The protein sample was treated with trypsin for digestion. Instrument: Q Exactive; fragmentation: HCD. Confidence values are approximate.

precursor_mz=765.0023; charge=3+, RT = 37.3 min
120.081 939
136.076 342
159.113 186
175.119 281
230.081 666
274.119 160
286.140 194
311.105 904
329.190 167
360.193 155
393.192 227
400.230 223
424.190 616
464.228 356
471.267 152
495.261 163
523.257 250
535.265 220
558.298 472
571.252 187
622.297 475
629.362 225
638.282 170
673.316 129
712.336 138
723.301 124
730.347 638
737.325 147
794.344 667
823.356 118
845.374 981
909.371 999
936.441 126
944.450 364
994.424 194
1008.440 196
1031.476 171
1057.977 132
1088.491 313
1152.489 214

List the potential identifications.
  YM[+15.9949]LVDGQGNFGSVDGDSAAAM[+15.9949]R (0.99)

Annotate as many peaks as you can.
y_9 at 909.371 | y_9-CH4SO at 845.374 | F immonium at 120.081 | b_2 at 311.105 | y_8 at 794.344 | y_8-CH4SO at 730.347 | b_3 at 424.190 | y_6 at 622.297 | y_6-CH4SO at 558.298 | y_4 at 464.228 | Y immonium at 136.076 | y_12-CH4SO at 1088.491 | y_1 at 175.119 | b_4 at 523.257 | y_3 at 393.192 | y_4-CH4SO at 400.230 | y_5 at 535.265 | y_12 at 1152.489 | y_10 at 1008.440 | b_9 at 994.424 | y_11-CH4SO at 1031.476 | b_5 at 638.282 | y_3-CH4SO at 329.190 | a_4 at 495.261 | b_3-CH4SO at 360.193 | y_5-CH4SO at 471.267 | y_7 at 737.325